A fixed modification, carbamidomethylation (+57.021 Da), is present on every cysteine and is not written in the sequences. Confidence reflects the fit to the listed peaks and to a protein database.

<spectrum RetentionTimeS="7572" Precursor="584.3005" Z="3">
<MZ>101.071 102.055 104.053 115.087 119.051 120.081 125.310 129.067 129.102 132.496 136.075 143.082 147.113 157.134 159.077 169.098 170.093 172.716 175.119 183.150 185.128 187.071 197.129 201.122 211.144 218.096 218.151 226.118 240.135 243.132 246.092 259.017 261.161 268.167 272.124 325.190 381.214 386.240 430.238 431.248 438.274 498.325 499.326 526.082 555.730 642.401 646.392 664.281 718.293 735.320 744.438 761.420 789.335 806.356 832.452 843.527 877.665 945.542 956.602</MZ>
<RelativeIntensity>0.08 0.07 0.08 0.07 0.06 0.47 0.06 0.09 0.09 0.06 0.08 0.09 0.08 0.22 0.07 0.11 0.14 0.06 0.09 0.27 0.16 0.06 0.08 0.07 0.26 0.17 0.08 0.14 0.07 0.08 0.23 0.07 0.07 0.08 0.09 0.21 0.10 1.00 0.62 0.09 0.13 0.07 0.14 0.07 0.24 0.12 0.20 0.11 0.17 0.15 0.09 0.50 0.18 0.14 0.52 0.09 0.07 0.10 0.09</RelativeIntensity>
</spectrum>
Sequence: NMAAEFAALADFLPAAK, 99%
Formula: C80H123N19O23S
Precursor neutral mass: 1749.880 Da
Order not shown by the fragments: N1-M2, A3-F6, P14-A15
Assigned peaks:
* 102.055 = immonium E
* 104.053 = immonium M
* 115.087 = internal AA-CO
* 120.081 = immonium F
* 129.102 = y1-H2O
* 143.082 = internal AA
* 147.113 = y1
* 157.134 = internal AL-CO
* 159.077 = internal AD-CO
* 169.098 = internal PA
* 183.150 = internal LP-CO
* 185.128 = internal AL
* 187.071 = internal AD
* 201.122 = y2-NH3
* 211.144 = internal LP
* 218.096 = a2
* 218.151 = y2
* 240.135 = internal PAA
* 246.092 = b2
* 261.161 = internal FL
* 272.124 = internal AAE
* 381.214 = y7++
* 386.240 = y4
* 499.326 = y5
* 646.392 = y6
* 664.281 = b6
* 718.293 = b7-NH3
* 735.320 = b7
* 761.420 = y7
* 789.335 = b8-NH3
* 806.356 = b8
* 832.452 = y8
* 945.542 = y9

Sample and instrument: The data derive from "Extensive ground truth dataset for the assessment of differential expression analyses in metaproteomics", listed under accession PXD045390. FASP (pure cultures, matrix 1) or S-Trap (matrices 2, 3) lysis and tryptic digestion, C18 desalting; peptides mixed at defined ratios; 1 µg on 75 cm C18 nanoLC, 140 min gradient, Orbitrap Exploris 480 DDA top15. The digest was prepared with trypsin. Tandem mass spectra were obtained on Orbitrap Exploris 480 by means of HCD fragmentation.